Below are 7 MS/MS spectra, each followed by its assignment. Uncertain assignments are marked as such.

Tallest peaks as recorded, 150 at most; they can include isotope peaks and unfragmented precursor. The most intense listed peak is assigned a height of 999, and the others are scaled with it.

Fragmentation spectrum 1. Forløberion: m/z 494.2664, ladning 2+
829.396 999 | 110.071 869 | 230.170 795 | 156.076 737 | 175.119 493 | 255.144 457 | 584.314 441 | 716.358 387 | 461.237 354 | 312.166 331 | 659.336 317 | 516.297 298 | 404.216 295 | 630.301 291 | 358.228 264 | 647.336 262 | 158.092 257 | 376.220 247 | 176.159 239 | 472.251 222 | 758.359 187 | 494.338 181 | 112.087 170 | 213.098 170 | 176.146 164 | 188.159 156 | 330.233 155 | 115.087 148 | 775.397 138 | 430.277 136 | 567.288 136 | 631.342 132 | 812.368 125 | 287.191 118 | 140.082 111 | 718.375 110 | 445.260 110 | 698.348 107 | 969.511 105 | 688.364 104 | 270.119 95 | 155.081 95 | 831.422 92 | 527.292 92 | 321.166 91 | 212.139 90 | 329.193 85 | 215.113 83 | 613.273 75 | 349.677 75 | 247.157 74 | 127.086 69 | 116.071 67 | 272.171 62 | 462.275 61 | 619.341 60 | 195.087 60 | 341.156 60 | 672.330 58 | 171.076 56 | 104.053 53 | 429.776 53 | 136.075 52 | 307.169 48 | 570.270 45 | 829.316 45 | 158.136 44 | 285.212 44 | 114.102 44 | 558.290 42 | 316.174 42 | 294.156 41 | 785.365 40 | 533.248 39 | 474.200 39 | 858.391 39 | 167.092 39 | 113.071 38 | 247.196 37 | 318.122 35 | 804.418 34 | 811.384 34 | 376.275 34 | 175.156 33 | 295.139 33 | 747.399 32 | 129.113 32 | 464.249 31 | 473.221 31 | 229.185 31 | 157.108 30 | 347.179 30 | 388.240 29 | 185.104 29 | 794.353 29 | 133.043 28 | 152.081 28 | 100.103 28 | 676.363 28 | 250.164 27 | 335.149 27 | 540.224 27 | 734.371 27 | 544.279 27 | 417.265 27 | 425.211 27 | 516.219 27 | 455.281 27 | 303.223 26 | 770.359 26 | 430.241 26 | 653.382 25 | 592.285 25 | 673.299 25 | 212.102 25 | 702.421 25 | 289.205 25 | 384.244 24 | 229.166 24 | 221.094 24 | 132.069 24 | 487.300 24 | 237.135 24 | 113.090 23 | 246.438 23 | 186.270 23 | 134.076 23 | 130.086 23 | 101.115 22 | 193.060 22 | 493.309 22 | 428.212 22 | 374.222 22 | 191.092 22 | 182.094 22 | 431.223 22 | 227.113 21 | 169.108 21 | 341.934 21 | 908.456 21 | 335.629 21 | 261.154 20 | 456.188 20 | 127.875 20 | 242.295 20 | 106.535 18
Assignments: 175.119 [y1] | 272.171 [y2] | 329.193 [y3] | 287.191 [b1] | 384.244 [b2] | 659.336 [b4] | 716.358 [b5] | 157.108 [y1-H2O] | 158.092 [y1-NH3] | 255.144 [y2-NH3] | 312.166 [y3-NH3] | 698.348 [b5-H2O] | 631.342 [a4] | 688.364 [a5] | 104.053 [imm. M] | 112.087 [imm. R-NH3] | 129.113 [imm. R] | 230.170 [intact tag] | 113.090 [imm. R-NH3 13C]
Interpretation: [+229.1629]-GPQM[+15.9949]GPR
How sure: 35%

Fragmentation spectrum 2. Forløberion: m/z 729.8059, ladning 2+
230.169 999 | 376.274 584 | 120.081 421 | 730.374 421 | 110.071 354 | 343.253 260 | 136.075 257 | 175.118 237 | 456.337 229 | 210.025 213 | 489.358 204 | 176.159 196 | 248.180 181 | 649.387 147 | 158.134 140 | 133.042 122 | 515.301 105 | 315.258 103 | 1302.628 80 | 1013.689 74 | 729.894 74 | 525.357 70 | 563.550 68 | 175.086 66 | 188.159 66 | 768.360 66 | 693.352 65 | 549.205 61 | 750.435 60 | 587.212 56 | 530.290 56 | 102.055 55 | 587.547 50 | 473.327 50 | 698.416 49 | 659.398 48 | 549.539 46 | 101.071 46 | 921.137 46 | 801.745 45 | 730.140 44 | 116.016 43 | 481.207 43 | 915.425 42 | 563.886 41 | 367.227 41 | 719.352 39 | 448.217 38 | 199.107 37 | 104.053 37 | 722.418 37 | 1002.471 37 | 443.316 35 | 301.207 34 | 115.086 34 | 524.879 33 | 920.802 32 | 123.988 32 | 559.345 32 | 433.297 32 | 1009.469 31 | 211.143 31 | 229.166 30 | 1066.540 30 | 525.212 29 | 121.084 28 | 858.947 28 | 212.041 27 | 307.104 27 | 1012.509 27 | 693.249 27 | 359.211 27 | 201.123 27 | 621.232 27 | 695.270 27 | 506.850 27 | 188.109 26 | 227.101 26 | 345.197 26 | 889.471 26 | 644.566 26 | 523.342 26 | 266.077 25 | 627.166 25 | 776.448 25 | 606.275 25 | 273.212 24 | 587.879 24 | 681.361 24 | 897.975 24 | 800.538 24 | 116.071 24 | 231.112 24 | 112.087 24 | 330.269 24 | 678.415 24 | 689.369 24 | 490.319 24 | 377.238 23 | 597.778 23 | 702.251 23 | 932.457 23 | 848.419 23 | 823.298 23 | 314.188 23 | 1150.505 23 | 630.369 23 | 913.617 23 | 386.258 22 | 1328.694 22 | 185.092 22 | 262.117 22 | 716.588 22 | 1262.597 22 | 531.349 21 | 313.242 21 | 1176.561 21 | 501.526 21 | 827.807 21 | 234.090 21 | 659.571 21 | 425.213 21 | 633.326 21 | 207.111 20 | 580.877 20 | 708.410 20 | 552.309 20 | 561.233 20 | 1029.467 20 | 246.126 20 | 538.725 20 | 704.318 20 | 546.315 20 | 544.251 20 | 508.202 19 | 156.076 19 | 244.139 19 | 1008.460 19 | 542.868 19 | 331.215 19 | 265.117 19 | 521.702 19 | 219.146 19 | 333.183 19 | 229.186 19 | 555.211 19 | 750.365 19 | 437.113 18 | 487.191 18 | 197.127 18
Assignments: nothing assigned
Interpretation: no confident match

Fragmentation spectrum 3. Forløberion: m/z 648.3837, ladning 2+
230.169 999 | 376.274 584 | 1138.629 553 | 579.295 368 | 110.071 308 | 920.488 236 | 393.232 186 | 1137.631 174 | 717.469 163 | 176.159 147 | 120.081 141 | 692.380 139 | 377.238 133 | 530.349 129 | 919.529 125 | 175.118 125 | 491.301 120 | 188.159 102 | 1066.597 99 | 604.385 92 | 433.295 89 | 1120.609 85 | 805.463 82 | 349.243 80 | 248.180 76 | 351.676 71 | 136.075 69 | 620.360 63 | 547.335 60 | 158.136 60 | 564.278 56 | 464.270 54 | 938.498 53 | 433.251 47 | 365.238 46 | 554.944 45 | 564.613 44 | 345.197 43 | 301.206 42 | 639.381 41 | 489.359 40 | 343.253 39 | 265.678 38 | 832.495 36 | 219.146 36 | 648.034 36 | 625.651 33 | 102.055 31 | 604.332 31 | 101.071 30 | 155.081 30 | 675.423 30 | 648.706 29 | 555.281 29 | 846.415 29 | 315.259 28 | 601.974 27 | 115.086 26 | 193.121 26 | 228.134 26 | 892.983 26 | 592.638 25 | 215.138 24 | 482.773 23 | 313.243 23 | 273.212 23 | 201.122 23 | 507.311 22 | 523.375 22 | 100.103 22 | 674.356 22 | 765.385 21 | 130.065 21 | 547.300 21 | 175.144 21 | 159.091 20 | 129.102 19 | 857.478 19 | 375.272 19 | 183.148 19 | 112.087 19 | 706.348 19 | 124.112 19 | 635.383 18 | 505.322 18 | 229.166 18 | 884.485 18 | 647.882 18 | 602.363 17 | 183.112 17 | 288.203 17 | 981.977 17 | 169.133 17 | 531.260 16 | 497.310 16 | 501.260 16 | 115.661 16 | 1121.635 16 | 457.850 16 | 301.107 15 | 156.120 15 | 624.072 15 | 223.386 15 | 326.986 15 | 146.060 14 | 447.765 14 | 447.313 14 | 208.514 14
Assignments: 376.274 [y1] | 491.301 [y2] | 604.385 [y3] | 717.469 [y4] | 832.495 [y5] | 919.529 [y6] | 377.238 [b1] | 464.270 [b2] | 579.295 [b3] | 692.380 [b4] | 805.463 [b5] | 920.488 [b6] | 349.243 [a1] | 639.381 [parent-H2O^2] | 120.081 [imm. F] | 230.169 [intact tag]
Interpretation: [+229.1629]-FSDLLDK[+229.1629]
How sure: 85%

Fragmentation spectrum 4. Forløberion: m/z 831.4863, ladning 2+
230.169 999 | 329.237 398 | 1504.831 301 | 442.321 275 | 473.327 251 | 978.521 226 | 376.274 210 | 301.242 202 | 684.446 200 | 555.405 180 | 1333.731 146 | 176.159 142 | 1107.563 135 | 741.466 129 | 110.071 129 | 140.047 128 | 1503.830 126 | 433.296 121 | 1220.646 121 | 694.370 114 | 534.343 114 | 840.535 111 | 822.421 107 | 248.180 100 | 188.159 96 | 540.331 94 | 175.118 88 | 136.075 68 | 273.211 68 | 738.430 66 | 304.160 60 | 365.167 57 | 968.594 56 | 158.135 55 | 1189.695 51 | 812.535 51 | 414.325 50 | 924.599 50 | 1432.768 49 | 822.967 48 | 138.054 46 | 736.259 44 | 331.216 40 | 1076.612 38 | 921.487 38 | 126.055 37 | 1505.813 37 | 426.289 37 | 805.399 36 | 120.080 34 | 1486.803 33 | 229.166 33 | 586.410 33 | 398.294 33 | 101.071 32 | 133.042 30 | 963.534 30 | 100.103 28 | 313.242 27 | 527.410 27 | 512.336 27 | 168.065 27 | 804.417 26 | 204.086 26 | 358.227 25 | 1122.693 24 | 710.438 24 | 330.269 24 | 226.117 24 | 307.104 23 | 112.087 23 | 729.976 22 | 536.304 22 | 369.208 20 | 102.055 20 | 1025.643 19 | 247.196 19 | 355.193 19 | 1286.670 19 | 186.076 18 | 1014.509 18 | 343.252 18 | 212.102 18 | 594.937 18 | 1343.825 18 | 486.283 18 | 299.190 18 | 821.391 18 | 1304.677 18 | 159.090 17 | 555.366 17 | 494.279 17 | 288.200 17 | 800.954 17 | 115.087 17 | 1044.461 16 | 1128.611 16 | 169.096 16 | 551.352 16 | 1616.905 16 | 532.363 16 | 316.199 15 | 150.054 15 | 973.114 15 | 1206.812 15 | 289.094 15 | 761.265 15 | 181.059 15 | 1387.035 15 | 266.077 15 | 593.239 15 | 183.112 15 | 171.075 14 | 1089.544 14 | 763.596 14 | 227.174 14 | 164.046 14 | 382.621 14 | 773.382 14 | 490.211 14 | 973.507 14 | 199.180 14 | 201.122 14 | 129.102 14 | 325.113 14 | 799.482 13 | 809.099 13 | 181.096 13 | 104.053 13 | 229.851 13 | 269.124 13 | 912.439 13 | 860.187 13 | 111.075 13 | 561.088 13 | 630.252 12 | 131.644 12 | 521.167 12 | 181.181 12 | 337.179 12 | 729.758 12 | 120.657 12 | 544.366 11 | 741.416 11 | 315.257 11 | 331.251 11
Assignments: 376.274 [y1] | 536.304 [y2] | 694.370 [y4] | 822.421 [y5] | 978.521 [y6] | 1333.731 [y9] | 329.237 [b1] | 684.446 [b4] | 840.535 [b5] | 968.594 [b6] | 1286.670 [b9] | 804.417 [y5-H2O] | 805.399 [y5-NH3] | 301.242 [a1] | 812.535 [a5] | 822.967 [parent-NH3^2] | 101.071 [imm. Q] | 112.087 [imm. R-NH3] | 133.042 [imm. C(cam)] | 230.169 [intact tag]
Interpretation: [+229.1629]-VRQARQASC[+57.0215]K[+229.1629]
How sure: 40%

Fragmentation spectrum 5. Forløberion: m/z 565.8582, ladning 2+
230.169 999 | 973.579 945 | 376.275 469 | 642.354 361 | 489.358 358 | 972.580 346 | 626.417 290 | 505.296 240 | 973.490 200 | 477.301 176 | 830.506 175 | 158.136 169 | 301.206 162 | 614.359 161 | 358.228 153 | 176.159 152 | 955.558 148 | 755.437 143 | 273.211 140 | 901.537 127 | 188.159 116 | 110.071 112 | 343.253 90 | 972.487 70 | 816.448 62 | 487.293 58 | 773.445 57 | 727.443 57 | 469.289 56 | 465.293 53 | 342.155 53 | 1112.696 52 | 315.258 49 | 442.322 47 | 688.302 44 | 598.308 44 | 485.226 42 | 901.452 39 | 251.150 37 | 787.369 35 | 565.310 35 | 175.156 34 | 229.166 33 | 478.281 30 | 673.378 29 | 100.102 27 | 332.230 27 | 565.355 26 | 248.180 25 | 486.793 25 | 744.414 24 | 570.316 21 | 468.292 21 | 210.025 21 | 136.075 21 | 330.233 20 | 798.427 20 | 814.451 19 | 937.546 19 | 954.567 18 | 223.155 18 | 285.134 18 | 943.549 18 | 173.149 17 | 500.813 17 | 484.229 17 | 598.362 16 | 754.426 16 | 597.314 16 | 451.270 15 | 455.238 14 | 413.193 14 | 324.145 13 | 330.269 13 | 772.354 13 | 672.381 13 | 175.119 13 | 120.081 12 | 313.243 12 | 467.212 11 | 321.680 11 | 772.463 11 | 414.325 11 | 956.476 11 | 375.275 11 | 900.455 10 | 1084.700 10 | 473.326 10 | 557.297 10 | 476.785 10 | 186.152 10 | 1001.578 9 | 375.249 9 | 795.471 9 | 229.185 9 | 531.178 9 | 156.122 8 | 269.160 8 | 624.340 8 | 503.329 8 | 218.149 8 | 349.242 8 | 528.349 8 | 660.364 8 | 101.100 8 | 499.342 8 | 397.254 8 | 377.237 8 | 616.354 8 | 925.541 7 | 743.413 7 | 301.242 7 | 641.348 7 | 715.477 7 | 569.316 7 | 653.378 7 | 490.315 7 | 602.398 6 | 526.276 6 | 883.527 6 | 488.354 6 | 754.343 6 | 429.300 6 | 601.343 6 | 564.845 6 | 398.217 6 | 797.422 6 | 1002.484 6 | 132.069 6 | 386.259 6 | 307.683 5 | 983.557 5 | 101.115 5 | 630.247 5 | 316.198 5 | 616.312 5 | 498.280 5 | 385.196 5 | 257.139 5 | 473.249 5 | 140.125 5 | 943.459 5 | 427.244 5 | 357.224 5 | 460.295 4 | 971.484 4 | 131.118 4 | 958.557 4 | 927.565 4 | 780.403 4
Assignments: nothing assigned
Interpretation: no confident match

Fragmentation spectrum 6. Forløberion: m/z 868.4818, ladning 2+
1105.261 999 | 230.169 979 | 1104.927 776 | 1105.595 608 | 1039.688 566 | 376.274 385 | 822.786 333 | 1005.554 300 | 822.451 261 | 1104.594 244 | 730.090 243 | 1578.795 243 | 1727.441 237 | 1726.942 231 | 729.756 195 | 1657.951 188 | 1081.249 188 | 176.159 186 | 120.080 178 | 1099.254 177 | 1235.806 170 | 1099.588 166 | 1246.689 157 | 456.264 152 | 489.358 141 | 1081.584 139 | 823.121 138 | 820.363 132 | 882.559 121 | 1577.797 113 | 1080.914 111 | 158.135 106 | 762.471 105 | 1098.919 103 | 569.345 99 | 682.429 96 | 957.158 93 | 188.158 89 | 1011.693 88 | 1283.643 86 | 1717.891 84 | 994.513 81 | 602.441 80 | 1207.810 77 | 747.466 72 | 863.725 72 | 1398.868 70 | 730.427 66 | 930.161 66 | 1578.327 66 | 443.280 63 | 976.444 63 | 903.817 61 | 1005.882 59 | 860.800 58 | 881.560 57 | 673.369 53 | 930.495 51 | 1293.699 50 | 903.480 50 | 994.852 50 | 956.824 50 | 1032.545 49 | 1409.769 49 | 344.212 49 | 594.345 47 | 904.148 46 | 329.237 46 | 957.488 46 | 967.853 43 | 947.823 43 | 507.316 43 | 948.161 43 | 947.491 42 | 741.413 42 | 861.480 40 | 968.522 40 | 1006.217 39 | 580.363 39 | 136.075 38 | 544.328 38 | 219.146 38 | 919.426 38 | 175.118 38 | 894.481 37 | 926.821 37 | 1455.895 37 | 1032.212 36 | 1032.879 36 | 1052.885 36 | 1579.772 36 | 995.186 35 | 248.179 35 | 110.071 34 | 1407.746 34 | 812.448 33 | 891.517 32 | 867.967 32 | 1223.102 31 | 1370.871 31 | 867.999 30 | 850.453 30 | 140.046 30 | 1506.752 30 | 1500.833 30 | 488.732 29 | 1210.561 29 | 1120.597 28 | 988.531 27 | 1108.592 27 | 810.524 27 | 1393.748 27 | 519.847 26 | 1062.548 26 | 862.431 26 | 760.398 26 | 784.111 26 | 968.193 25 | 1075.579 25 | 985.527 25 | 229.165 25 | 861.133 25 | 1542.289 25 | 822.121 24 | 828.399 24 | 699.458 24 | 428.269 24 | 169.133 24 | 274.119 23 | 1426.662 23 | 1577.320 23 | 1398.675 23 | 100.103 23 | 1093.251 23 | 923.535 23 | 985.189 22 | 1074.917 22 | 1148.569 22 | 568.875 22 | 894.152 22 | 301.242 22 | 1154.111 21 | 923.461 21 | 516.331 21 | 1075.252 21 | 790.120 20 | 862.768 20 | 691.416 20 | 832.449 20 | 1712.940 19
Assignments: nothing assigned
Interpretation: no reliable match

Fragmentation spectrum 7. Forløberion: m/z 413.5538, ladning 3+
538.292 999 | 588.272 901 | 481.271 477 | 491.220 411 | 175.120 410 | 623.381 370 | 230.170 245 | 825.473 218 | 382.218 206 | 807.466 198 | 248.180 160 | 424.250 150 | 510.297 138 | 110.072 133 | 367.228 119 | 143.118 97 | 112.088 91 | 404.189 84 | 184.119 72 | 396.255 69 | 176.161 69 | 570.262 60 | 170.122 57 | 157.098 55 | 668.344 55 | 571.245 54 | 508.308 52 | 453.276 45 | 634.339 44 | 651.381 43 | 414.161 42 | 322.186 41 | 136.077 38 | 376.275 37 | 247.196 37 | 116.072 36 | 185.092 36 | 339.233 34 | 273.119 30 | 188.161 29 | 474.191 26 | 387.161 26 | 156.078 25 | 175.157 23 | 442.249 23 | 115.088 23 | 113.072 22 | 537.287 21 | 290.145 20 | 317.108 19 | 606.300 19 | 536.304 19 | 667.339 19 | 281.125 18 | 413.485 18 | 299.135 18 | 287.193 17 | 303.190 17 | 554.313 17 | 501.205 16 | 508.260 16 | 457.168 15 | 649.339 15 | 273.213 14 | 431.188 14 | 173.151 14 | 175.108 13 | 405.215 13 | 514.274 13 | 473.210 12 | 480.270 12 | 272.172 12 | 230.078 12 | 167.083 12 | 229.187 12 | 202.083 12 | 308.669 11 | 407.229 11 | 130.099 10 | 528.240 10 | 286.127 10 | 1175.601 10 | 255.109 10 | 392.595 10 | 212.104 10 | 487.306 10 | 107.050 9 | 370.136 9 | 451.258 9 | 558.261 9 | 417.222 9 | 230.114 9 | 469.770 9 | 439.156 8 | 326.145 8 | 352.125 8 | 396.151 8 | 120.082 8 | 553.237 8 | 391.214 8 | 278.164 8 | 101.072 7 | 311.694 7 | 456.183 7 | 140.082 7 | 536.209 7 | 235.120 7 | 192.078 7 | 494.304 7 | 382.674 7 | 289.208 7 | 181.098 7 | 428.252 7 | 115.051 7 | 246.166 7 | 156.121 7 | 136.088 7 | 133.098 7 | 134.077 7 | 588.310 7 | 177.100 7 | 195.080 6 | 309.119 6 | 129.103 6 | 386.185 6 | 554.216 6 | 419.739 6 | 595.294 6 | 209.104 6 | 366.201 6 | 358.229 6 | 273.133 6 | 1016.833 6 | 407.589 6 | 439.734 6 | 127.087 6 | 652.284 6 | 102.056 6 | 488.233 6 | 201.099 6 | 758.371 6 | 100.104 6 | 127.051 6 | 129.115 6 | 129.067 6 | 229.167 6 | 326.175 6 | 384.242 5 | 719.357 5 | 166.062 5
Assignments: 175.120 [y1] | 290.145 [y2] | 404.189 [y3] | 491.220 [y4] | 588.272 [y5] | 758.371 [y7] | 367.228 [b1] | 184.119 [b1^2] | 424.250 [b2] | 481.271 [b3] | 538.292 [b4] | 651.381 [b5] | 273.119 [y2-NH3] | 387.161 [y3-NH3] | 473.210 [y4-H2O] | 474.191 [y4-NH3] | 570.262 [y5-H2O] | 571.245 [y5-NH3] | 286.127 [y5-NH3^2] | 339.233 [a1] | 396.255 [a2] | 453.276 [a3] | 510.297 [a4] | 623.381 [a5] | 115.051 [internal GG] | 157.098 [internal PS-CO] | 167.083 [internal PS-H2O] | 185.092 [internal PS] | 202.083 [internal SN] | 230.078 [internal ND] | 281.125 [internal PSN-H2O] | 299.135 [internal PSN] | 317.108 [internal SND] | 414.161 [internal PSND] | 110.072 [imm. H] | 112.088 [imm. R-NH3] | 129.115 [imm. R] | 230.170 [intact tag]
Interpretation: [+229.1629]-HGGGIPSNDR
How sure: 99%

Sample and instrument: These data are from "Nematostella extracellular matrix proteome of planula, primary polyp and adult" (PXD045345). Sample from Nematostella vectensis. Mesoglea decellularized with N-lauryl-sarcosinate and water washes; proteins solubilized in 1 M DTT at 90 °C, TCA precipitated, SP3 trypsin digestion, TMT10plex labelling pooled as TMT9plex, offline high pH RP fractionation, LC-MS/MS on Q Exactive. Digested with trypsin. The measurements were made on Q Exactive.